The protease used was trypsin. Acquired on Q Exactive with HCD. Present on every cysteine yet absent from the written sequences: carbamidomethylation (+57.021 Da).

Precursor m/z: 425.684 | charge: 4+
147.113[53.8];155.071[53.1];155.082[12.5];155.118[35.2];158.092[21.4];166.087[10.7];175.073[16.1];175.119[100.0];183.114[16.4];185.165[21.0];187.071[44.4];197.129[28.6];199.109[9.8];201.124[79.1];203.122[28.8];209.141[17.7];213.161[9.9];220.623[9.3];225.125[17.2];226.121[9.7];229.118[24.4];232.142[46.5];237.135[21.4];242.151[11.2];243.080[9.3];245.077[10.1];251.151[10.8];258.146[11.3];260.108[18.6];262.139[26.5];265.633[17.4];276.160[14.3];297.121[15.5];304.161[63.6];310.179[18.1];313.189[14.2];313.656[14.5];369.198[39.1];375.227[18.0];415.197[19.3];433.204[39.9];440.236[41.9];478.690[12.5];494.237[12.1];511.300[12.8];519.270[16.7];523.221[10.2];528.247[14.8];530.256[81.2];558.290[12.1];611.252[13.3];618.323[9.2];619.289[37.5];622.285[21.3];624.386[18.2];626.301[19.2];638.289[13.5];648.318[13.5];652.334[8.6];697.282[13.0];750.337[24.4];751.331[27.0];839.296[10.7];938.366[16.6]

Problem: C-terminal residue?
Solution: R, that is, arginine.

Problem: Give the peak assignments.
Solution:
  175.119 y1
  530.256 y4
  304.161 y2
  433.204 y3
  158.092 y1-NH3
  415.197 y3-H2O
  260.108 b2
  265.633 y4²⁺
  938.366 b8-H2O
  697.282 b5
  478.690 b8²⁺

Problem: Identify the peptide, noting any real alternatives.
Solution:
* VCYHHGDSVDPEER (prob. 99%)